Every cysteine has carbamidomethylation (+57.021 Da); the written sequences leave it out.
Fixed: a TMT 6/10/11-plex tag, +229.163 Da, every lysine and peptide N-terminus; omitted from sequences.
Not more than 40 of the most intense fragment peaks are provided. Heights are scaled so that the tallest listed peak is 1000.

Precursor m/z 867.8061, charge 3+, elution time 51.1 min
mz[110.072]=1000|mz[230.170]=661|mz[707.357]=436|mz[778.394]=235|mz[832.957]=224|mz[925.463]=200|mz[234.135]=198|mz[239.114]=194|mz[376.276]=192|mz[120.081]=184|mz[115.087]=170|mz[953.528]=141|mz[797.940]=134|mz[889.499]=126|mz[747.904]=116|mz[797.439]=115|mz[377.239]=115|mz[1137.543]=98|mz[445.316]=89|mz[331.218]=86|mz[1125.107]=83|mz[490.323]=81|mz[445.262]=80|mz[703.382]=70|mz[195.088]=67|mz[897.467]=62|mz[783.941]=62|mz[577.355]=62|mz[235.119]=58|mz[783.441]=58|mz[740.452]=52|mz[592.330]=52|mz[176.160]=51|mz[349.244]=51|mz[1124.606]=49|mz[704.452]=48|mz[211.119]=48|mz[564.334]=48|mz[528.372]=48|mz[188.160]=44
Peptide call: TNFDAFPDKVAIQLNDTHP
Confidence in the match: 90%
Theoretical neutral mass: 2600.3640 Da; Share of listed intensity explained: 77%; Cleavages seen: 13 of 18; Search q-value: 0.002; Observed mass: 2600.396 Da; Specificity: one end was not made by the enzyme; Order taken from the database: P7-D8, L14-D16, T17-P19
Labelled peaks:
mz[110.072]=1000 [immonium H]|mz[230.170]=661 [whole tag]|mz[707.357]=436 [b_4]|mz[778.394]=235 [b_5]|mz[832.957]=224 [b_11(2+)]|mz[925.463]=200 [b_6]|mz[234.135]=198 [?]|mz[239.114]=194 [TH internal]|mz[376.276]=192 [?]|mz[120.081]=184 [immonium F]|mz[115.087]=170 [?]|mz[953.528]=141 [b_13(2+)]|mz[797.940]=134 [b_10(2+) 13C]|mz[889.499]=126 [b_12(2+)]|mz[747.904]=116 [b_9(2+)]|mz[797.439]=115 [b_10(2+)]|mz[377.239]=115 [?]|mz[1137.543]=98 [b_8]|mz[445.316]=89 [?]|mz[331.218]=86 [b_1]|mz[1125.107]=83 [b_16(2+) 13C]|mz[490.323]=81 [?]|mz[445.262]=80 [b_2]|mz[703.382]=70 [?]|mz[195.088]=67 [?]|mz[897.467]=62 [a_6]|mz[783.941]=62 [?]|mz[577.355]=62 [?]|mz[235.119]=58 [y_2-H2O]|mz[783.441]=58 [?]|mz[740.452]=52 [PDKVA internal]|mz[592.330]=52 [b_3]|mz[176.160]=51 [?]|mz[349.244]=51 [?]|mz[1124.606]=49 [b_16(2+)]|mz[704.452]=48 [?]|mz[211.119]=48 [TH-CO internal]|mz[564.334]=48 [a_3]|mz[528.372]=48 [KVA internal]|mz[188.160]=44 [?]

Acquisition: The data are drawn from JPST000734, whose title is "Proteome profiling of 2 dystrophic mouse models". Source species: Mus musculus. Sample details: strain: C57BL/6 background; material: tibialis anterior muscle; health: mixed: healthy and Duchenne muscular dystrophy models; time: 16 weeks of age; multiplexed genotypes: wild type, mdx, mdx52 (3 mice each); fraction: IEF fraction 55. The peptides come from proteins digested with trypsin. Fragmentation was carried out by HCD, with Q Exactive as the instrument.